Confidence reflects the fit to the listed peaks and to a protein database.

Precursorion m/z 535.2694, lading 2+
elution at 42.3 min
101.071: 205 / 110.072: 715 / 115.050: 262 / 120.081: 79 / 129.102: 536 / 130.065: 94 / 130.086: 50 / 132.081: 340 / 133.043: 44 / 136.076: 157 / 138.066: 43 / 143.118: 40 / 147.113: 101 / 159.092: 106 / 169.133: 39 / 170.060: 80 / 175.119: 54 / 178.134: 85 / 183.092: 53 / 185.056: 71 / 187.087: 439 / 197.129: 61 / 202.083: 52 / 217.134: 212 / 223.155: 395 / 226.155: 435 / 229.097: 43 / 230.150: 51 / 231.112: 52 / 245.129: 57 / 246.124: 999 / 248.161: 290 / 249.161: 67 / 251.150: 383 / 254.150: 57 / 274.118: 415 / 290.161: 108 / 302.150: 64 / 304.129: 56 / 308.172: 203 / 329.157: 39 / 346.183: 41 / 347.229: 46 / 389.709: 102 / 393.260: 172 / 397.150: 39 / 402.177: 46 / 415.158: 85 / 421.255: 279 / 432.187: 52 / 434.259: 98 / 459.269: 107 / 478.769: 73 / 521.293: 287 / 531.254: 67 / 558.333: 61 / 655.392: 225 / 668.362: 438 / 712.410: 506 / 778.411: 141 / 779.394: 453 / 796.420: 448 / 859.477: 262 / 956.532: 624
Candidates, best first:
1) SWQFSSVTK (99%)
Modified residues: none
Elemental formula: C49H72N12O15
Mass error: +0.2 ppm
Protein's organism: Homo sapiens
Precursor neutral mass: 1068.524 Da
Cleavage: one end was not made by the enzyme
What each peak is: 101.071 imm. Q, 120.081 imm. F, 129.102 y1-H2O, 130.086 y1-NH3, 147.113 y1, 159.092 imm. W, 230.150 y2-H2O, 246.124 a2, 248.161 y2, 274.118 b2, 347.229 y3, 389.709 y7-H2O++, 402.177 b3, 434.259 y4, 521.293 y5, 668.362 y6, 778.411 y7-H2O, 779.394 y7-NH3, 796.420 y7

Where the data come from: The digest was prepared with trypsin. Instrument and fragmentation method: Q Exactive, HCD.